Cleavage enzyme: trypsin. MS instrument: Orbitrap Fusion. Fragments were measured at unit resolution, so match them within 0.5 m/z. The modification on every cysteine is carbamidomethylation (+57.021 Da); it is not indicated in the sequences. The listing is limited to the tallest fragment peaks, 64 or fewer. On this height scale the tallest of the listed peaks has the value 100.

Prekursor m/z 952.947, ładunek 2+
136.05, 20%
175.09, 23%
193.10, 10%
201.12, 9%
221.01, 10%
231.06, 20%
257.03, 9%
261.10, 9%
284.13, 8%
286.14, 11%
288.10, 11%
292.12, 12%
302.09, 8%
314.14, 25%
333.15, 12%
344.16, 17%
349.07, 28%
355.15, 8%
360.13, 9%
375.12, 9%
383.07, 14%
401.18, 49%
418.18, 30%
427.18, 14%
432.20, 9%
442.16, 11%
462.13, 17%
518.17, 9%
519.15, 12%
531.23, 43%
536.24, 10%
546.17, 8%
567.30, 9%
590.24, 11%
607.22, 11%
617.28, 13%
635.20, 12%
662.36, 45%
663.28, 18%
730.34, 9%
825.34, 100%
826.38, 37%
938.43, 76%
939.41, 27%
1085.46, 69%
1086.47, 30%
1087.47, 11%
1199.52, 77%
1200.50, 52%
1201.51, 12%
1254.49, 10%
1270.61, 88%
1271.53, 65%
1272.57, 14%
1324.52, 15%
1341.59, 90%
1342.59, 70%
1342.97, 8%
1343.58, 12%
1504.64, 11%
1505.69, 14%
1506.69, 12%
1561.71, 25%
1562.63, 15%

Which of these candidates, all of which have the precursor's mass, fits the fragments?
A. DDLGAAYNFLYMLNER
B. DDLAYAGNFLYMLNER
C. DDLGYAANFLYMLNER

It's C: DDLGYAANFLYMLNER.

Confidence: 99%
Labelled peaks: y6 (825.34) | y11 (1341.59) | y10 (1270.61) | y9 (1199.52) | y7 (938.43) | y11 M+1 (1342.59) | y8 (1085.46) | y10 M+1 (1271.53) | y9 M+1 (1200.50) | b4 (401.18) | y5 (662.36) | y4 (531.23) | y6 M+1 (826.38) | y8 M+1 (1086.47) | y3 (418.18) | y7 M+1 (939.41) | y13 (1561.71) | y1 (175.09) | b2 (231.06) | imm(Y) (136.05) | y5 M+1 (663.28) | b3 (344.16) | y13 M+1 (1562.63) | b4-H2O (383.07) | b6-H2O (617.28) | b6 (635.20) | a6 (607.22) | y2-H2O (286.14) | y12 (1504.64) | a5 (536.24) | b5-H2O (546.17)